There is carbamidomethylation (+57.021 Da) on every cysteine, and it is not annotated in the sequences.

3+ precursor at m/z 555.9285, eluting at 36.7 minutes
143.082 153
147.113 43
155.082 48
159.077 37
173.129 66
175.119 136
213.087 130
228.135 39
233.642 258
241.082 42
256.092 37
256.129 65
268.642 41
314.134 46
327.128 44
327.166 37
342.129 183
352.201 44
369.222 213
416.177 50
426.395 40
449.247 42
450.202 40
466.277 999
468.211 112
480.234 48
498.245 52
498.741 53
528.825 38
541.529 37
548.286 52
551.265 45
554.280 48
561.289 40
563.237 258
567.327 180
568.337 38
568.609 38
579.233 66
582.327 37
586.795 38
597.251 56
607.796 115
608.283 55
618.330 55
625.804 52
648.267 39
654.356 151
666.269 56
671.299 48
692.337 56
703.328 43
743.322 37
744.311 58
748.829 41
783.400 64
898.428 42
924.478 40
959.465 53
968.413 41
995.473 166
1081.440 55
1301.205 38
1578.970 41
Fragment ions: 143.082 b2, 155.082 PG internal, 159.077 GT internal, 175.119 y1, 213.087 PD internal, 233.642 y4²⁺, 256.129 PGT internal, 314.134 TPD internal, 342.129 PDE internal, 352.201 y3-NH3, 369.222 y3, 416.177 b5, 449.247 y4-NH3, 466.277 y4, 468.211 PGTPD internal, 498.245 y9²⁺, 567.327 y5, 597.251 PGTPDE internal, 625.804 y12²⁺, 654.356 y6, 671.299 b8, 783.400 y7, 898.428 y8, 995.473 y9, 1081.440 b12-H2O
Best hit: AAEGSPGTPDESTPPPR
Reliability: 0.99
Mods: none; Calculated monoisotopic mass: 1664.7642 Da; Bonds covered: 10 of 16; Organism: Homo sapiens; Order not shown by the fragments: E3-S5, P6-T8

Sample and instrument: The sample under study is from Homo sapiens. Experimental condition: strain: NB4; material: cells; medium: RPMI-1640; method: label-free nanoLC-MS/MS, Q Exactive, Top10 HCD. Fragmentation type: HCD.